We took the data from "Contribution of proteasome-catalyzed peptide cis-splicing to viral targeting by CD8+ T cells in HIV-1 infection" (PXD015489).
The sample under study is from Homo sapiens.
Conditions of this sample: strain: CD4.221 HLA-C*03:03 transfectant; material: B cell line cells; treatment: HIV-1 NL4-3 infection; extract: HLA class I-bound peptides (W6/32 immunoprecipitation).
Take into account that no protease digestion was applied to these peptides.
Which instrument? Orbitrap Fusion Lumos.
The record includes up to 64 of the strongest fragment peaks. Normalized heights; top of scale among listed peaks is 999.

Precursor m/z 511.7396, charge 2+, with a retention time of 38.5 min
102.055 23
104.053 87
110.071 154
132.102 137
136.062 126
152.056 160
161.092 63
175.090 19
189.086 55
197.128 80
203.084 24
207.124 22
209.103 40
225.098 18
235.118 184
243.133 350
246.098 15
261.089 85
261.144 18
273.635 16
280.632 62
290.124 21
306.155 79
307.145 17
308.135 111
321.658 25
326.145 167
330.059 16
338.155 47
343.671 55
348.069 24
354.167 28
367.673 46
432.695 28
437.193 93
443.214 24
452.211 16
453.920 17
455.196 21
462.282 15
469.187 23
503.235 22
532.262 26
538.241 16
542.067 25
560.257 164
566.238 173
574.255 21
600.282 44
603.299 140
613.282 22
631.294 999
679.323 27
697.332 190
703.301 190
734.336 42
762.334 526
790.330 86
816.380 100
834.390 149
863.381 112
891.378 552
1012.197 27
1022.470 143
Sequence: TSHPHAMEL [very strong, 99%]
Molecular formula: C43H67N13O14S | Monoisotopic mass: 1021.4651 Da | Share of listed intensity explained: 82% | Cleavages seen: 7 of 8 | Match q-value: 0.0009 | Protein's organism: Homo sapiens | Measured neutral mass: 1021.465 Da | Order taken from the database: T1-S2
Fragment matches: immonium E (102.06) | immonium M (104.05) | immonium H (110.07) | y1 (132.10) | a2 (161.09) | internal AM-CO (175.09) | b2 (189.09) | internal AM (203.08) | internal HP-CO (207.12) | internal HA (209.10) | internal SH (225.10) | internal HP (235.12) | y2-H2O (243.13) | internal ME (261.09) | y2 (261.14) | b5 2+ (280.63) | internal PHA (306.16) | b6-H2O 2+ (307.15) | b3-H2O (308.14) | b3 (326.15) | internal PHAM (437.19) | internal HPHA (443.21) | y8-H2O 2+ (452.21) | internal HAME (469.19) | a5 (532.26) | b5 (560.26) | internal PHAME (566.24) | y5 (600.28) | a6 (603.30) | b6-H2O (613.28) | b6 (631.29) | y6-H2O (679.32) | y6 (697.33) | a7 (734.34) | b7 (762.33) | y7-H2O (816.38) | y7 (834.39) | a8 (863.38) | b8 (891.38) | prec (1022.47)